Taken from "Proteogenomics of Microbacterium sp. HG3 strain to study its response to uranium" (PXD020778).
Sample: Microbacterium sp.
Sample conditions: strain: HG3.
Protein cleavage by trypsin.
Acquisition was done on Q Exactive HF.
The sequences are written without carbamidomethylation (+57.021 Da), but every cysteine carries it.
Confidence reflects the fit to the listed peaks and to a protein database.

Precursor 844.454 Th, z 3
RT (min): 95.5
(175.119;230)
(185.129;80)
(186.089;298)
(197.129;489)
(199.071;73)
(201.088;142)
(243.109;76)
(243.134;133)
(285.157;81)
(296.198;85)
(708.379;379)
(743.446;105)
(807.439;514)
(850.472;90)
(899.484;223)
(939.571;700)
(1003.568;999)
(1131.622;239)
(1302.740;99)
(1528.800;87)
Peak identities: 175.119 [y1]; 708.379 [y6]; 807.439 [y7]; 1003.568 [y9]; 1131.622 [y11]; 899.484 [b9]; 1528.800 [b16]; 743.446 [y7-CH4SO]; 939.571 [y9-CH4SO]; 185.129 [int. LA]; 197.129 [int. PV]; 201.088 [int. AE]; 243.134 [int. EL]; 296.198 [int. PVV]
Ranked matches:
* GKASAELLELAESTGAPVVTTLM[Oxidation]AR | 0.90
PTMs: oxidation on M23 | Monoisotopic mass: 2530.3313 Da | Backbone bonds with an ion: 6 of 24 | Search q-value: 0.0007 | Residues the ladder does not order: G1-E9, L10-T14, G15-A16, P17-V18, T20-A24